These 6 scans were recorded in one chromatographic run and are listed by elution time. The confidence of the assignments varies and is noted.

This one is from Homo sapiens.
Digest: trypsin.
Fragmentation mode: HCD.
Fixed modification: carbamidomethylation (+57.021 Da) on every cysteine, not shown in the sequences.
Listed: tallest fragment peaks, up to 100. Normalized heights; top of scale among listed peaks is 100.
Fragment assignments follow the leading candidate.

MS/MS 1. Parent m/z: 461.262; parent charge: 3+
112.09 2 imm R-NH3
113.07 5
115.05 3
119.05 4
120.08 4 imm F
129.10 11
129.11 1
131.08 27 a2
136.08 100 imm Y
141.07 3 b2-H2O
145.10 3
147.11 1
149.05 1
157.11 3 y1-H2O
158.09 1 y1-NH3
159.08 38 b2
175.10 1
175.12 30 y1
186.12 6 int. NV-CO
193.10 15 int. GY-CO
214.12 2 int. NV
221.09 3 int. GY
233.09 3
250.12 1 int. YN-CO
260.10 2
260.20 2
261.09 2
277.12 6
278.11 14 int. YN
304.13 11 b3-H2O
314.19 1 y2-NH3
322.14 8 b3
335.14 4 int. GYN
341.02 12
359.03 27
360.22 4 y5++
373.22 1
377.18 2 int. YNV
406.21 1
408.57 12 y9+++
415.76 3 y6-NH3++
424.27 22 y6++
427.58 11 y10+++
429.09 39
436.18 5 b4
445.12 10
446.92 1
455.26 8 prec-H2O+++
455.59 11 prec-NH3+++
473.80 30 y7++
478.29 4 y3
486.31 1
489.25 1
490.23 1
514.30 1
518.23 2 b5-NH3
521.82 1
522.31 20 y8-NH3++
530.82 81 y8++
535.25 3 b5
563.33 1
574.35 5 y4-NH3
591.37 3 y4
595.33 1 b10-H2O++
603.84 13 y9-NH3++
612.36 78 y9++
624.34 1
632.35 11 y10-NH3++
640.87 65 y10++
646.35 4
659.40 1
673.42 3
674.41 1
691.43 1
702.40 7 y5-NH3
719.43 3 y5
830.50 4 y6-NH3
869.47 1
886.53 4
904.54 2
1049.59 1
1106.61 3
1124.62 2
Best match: TGYNVKQLFRR
Posterior probability: 99%

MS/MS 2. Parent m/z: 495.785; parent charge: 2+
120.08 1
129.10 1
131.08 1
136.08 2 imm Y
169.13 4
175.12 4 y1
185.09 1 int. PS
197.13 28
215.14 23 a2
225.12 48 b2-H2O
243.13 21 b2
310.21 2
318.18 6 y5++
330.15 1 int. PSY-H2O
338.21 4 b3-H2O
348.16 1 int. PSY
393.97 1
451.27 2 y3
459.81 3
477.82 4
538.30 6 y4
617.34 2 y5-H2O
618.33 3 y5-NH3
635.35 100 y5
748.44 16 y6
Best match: [Acetyl]-SLIPSYIR
Posterior probability: 99%

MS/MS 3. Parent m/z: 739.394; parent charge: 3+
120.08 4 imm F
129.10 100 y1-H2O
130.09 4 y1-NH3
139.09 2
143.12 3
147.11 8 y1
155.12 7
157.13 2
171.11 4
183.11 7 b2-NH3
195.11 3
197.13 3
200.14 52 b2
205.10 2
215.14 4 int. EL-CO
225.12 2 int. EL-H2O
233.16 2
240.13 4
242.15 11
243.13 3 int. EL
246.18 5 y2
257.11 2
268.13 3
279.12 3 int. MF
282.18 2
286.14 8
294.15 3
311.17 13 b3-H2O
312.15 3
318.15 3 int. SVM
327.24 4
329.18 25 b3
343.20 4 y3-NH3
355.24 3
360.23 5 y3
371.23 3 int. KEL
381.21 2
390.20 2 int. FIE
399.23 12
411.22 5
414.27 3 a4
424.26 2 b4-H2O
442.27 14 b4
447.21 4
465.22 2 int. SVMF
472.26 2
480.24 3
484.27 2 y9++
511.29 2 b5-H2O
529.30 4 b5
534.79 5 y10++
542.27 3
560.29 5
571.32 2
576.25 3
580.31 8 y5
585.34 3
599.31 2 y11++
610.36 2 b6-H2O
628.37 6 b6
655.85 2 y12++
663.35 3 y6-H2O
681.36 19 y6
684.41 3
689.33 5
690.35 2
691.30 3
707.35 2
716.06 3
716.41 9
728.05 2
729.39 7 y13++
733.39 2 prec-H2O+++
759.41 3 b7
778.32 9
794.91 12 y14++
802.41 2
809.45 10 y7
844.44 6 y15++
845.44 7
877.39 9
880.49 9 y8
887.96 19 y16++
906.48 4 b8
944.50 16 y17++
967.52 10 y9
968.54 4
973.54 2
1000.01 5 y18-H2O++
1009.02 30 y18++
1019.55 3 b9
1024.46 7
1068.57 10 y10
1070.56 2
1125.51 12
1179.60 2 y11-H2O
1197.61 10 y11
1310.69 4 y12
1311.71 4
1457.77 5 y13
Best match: AKELSVMFIETSAKTGYNVK
Posterior probability: 99%

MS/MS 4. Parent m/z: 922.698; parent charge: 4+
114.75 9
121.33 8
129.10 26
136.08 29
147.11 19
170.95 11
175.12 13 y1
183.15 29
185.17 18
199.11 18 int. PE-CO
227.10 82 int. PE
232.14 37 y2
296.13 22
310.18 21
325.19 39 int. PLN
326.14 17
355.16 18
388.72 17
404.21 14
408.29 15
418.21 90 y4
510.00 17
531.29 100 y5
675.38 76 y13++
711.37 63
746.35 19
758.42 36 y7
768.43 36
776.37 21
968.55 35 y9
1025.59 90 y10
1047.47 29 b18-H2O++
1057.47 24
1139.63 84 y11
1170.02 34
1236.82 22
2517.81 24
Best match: MTEQHFPHPIQSFSPESMPEPLNGPINILGEGR picked at isotope +1
Posterior probability: 30%
Runners-up: MTEQHFPHPIQ[Deamidated]SFSPESMPEPLNGPINILGEGR (prob. 30%); MTEQ[Deamidated]HFPHPIQSFSPESMPEPLNGPINILGEGR (prob. 25%)

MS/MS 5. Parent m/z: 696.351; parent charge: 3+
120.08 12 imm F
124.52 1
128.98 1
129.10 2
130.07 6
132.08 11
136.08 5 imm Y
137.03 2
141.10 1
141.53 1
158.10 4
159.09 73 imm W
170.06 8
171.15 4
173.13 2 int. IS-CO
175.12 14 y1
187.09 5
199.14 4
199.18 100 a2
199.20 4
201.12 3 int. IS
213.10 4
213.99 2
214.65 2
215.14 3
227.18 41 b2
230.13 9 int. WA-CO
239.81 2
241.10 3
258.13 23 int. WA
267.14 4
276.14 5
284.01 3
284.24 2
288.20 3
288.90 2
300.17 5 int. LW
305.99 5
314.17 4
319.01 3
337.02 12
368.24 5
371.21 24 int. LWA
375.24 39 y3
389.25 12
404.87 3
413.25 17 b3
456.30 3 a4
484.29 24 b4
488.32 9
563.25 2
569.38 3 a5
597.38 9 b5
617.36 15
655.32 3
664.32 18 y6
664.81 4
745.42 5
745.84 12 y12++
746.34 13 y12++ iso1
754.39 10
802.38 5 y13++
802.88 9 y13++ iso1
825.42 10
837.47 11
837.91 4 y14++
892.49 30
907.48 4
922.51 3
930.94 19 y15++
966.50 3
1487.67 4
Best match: ILWALYFNMRDSSDISR
Posterior probability: 90%

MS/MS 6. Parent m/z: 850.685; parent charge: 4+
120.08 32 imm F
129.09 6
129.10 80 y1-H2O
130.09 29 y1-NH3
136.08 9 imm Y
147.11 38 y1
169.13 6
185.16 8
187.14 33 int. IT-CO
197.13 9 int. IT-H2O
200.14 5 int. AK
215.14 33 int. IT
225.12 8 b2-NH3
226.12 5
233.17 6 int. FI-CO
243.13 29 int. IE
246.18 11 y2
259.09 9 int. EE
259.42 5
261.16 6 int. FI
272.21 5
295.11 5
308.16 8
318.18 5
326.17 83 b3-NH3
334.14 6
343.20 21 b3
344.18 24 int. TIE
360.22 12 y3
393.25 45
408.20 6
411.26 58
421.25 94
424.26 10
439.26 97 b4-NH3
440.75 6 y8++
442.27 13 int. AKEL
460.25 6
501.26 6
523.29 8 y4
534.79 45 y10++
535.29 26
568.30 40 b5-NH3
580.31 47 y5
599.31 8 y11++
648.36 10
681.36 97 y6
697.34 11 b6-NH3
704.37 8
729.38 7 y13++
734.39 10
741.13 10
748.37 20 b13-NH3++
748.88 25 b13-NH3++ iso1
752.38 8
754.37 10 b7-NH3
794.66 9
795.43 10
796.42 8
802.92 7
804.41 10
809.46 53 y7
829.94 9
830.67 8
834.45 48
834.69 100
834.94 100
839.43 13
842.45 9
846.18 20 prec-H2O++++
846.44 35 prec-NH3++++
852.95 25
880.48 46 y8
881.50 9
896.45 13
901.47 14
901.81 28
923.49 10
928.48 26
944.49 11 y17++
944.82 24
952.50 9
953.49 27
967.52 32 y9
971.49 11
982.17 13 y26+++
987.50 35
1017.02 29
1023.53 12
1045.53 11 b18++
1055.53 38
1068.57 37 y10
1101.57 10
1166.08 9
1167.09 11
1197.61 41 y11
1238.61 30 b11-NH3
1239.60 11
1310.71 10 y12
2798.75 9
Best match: QITIEEGEQRAKELSVMFIETSAKTGYNVK
Posterior probability: 90%